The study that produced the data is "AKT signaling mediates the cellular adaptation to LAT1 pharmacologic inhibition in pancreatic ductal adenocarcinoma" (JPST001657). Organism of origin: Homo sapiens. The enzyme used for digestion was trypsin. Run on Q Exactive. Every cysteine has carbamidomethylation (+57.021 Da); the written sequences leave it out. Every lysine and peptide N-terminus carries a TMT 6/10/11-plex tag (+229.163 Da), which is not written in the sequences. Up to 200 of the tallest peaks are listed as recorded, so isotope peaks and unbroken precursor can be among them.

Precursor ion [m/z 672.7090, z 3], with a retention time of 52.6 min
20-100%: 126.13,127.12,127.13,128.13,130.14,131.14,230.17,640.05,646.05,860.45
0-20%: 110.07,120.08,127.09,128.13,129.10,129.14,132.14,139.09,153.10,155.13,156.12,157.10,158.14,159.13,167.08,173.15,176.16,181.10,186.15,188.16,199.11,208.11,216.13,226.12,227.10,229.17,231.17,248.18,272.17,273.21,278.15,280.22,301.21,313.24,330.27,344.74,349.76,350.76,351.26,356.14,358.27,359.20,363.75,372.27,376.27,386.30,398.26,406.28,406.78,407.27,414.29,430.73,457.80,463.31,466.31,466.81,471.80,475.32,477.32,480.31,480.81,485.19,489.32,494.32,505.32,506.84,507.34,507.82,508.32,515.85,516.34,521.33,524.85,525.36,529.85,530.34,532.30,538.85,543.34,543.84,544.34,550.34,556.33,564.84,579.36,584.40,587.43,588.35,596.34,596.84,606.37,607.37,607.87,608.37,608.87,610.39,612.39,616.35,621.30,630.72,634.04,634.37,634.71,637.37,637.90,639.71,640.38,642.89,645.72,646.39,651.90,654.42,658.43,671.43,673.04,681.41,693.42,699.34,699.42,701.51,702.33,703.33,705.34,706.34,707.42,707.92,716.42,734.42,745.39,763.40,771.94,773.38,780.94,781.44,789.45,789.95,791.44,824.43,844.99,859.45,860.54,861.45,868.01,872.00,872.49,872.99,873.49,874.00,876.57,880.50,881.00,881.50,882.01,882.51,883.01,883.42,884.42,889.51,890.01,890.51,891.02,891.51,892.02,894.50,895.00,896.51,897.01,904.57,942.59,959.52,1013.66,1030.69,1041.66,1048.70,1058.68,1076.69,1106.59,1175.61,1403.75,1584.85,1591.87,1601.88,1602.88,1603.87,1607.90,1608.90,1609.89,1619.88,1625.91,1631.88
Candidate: KRS(ph)FVPEEEK [0.99]
Modified residues: phosphorylation on S3; Molecular formula: C79[13C]12H150N18[15N]3O27P; Theoretical neutral mass: 2015.1061 Da; Share of listed intensity explained: 56%; Bonds covered: 8 of 9; Protein match: PHD finger protein 14 (PHF14, O94880); Residues: 833-842; Organism: Homo sapiens; Precursor neutral mass: 2015.105 Da; Order not fixed by the main ion series: none
What each peak is: 120.08 = immonium F; 126.13 = tag reporter; 127.12 = tag reporter; 127.13 = tag reporter; 128.13 = tag reporter; 128.13 = tag reporter; 129.14 = tag reporter; 130.14 = tag reporter; 131.14 = tag reporter; 132.14 = tag reporter M+1; 230.17 = cleaved tag; 231.17 = cleaved tag M+1; 356.14 = internal-PEE; 363.75 = b2-NH3^2+; 372.27 = b2^2+; 376.27 = y1; 406.78 = b3-H3PO4^2+; 430.73 = y5^2+; 480.31 = b4-H3PO4^2+; 485.19 = internal-PEEE; 505.32 = y2; 529.85 = b5-H3PO4^2+; 530.34 = b5-H3PO4^2+ M+1; 587.43 = b1; 616.35 = y3-H2O; 640.05 = precursor-H3PO4^3+; 640.38 = precursor-H3PO4^3+ M+1; 642.89 = b7-H3PO4^2+; 706.34 = y9-H2O^2+; 707.42 = b8-H3PO4^2+; 707.92 = b8-H3PO4^2+ M+1; 745.39 = y4-H2O; 763.40 = y4; 771.94 = b9-H3PO4^2+; 860.45 = y5; 861.45 = y5 M+1; 959.52 = y6; 1058.68 = b5-H3PO4; 1106.59 = y7; 1175.61 = y8-H3PO4